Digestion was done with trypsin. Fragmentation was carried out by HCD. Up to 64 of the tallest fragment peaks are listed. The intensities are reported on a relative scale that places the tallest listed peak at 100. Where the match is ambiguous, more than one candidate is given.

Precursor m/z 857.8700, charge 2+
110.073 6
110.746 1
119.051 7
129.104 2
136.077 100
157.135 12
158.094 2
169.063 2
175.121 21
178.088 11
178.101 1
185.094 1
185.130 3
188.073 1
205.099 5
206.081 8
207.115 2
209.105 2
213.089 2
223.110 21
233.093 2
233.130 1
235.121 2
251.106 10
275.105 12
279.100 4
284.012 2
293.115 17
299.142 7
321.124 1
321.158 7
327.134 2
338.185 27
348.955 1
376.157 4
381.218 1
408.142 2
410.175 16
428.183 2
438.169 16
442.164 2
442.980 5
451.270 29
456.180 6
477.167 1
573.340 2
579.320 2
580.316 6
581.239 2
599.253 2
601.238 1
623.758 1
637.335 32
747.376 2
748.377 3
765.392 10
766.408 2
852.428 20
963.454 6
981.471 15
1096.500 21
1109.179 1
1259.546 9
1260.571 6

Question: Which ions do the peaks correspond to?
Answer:
- 175.121: y1
- 338.185: y2
- 451.270: y3
- 580.316: y4
- 637.335: y5
- 765.392: y6
- 852.428: y7
- 981.471: y8
- 1096.500: y9
- 206.081: b1
- 293.115: b2
- 456.180: b3
- 158.094: y1-NH3
- 321.158: y2-NH3
- 963.454: y8-H2O
- 275.105: b2-H2O
- 438.169: b3-H2O
- 601.238: b4-H2O
- 178.088: a1
- 428.183: a3
- 223.110: SY-CO internal
- 233.093: SY-H2O internal
- 251.106: SY internal
- 279.100: YD internal
- 299.142: YY-CO internal
- 327.134: YY internal
- 408.142: YDE internal
- 442.164: YYD internal
- 136.077: immonium Y

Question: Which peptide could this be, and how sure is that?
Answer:
* (ac)-YSYYDESQGEIYR, probability 99%

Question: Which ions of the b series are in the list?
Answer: b1, b2 and b3.